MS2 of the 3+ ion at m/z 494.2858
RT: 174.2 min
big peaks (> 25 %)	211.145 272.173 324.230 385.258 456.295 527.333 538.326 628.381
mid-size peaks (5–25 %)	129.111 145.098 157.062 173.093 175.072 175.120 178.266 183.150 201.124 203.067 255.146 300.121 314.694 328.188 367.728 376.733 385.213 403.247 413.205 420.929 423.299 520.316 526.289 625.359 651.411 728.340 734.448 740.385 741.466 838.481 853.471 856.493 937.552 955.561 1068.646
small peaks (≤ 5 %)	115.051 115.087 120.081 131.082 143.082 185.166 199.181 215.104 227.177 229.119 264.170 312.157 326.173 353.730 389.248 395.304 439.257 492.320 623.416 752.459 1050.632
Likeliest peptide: SDPLIVDLTAALPR
Certainty: 0.99
PTMs: none; Calculated mass: 1479.8297 Da; Precursor error: +4.0 ppm; Intensity explained: 81%; Protein match: Acyl-CoA dehydrogenase protein (aidB, Q2K9P4); Location: 28-41; Species: Rhizobium etli; Precursor neutral mass: 1479.836 Da
Identified fragments:
527.333	y5
456.295	y4
628.381	y6
211.145	PL internal
538.326	PLIVD internal
385.258	y3
272.173	y2
324.230	PLI internal
203.067	b2
183.150	PL-CO internal
526.289	b5
413.205	b4
856.493	y8
175.072	a2
955.561	y9
255.146	y2-NH3
1068.646	y10
741.466	y7
651.411	PLIVDL internal
423.299	PLIV internal
740.385	b7
145.098	TA-CO internal
625.359	b6
300.121	b3
175.120	y1
173.093	TA internal
838.481	y8-H2O
853.471	b8
201.124	DL-CO internal
937.552	y9-H2O
314.694	y6++
328.188	IVD internal
215.104	VD internal
227.177	LI internal
439.257	DPLI internal
326.173	DPL internal
199.181	LI-CO internal
264.170	y5++
115.087	AA-CO internal
143.082	AA internal
1050.632	y10-H2O
229.119	DL internal

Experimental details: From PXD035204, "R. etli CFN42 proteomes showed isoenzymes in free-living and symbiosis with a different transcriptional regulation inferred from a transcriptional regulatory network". Species: Rhizobium etli CFN 42. Recorded for this sample: strain: CFN42; material: bacteroids from root nodules; setting: symbiosis with Phaseolus vulgaris; time: 18 days post-inoculation. The digest was prepared with trypsin. MS2 spectra: HCD, acquired on LTQ.